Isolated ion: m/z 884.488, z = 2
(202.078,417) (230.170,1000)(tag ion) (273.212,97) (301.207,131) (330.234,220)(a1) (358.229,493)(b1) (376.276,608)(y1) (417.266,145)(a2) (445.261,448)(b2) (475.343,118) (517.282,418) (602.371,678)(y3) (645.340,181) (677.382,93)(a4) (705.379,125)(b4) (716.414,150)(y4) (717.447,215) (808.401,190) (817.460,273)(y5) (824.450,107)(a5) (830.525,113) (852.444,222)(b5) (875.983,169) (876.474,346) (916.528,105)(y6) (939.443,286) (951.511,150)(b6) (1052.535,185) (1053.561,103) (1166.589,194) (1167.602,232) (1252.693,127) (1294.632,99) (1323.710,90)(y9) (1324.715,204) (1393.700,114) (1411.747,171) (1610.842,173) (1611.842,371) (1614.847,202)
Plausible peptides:
  (tmt)-QSPYFVTNPEK(tmt) (prob. 0.99)
Modifications: a TMT 6/10/11-plex tag on the N-terminus and a TMT 6/10/11-plex tag on K11
Calculated monoisotopic mass: 1766.9609 Da
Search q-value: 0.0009
Precursor neutral mass: 1766.961 Da
Termini: one end was not made by the enzyme

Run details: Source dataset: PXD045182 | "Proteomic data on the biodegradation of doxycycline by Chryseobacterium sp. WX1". Sample species: Chryseobacterium sp. P567. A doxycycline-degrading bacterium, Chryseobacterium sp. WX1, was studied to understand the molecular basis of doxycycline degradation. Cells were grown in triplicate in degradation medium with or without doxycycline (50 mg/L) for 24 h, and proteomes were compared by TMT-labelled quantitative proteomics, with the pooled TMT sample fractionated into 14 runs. Experimental condition: strain: WX1; material: cells; time: 24 h; medium: doxycycline degradation medium. Protease for the digest: trypsin. Data were collected with HCD fragmentation on Orbitrap Exploris 480.